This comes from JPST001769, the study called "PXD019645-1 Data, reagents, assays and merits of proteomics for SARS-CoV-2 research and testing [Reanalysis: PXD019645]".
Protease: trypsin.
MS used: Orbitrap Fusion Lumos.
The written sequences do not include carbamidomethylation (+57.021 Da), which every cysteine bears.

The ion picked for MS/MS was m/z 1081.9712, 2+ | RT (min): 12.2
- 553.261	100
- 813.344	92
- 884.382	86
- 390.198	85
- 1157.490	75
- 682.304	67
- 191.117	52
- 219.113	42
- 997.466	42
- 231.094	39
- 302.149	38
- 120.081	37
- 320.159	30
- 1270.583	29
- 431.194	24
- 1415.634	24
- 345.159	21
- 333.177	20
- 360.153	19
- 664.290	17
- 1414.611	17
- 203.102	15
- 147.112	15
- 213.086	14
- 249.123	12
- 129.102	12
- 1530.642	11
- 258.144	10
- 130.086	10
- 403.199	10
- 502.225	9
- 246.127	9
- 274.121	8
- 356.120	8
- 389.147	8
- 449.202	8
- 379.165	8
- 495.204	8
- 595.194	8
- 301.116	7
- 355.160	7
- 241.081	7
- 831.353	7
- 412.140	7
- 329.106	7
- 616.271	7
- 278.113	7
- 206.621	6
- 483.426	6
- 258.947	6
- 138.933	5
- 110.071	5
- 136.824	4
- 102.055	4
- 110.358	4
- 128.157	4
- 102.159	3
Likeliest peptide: AFTEANDGSLCLAMEYGGEK
Conf.: 0.99
Elemental formula: C91H139N23O34S2
Precursor error: -0.8 ppm
Bonds covered: 13 of 19
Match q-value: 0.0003
Order not shown by the fragments: A1-F2, A5-S9, G18-E19
Fragment annotation:
147.112,y1
333.177,y3
390.198,y4
553.261,y5
682.304,y6
813.344,y7
884.382,y8
997.466,y9
1157.490,y10
1270.583,y11
219.113,b2
320.159,b3
449.202,b4
129.102,y1-18
130.086,y1-17
258.144,y2-18
664.290,y6-18
302.149,b3-18
431.194,b4-18
502.225,b5-18
616.271,b6-18
191.117,a2
246.127,LC-28 internal
249.123,FT internal
274.121,LC internal
278.113,YGG internal
301.116,AND internal
345.159,CLA internal
102.055,imm E
120.081,imm F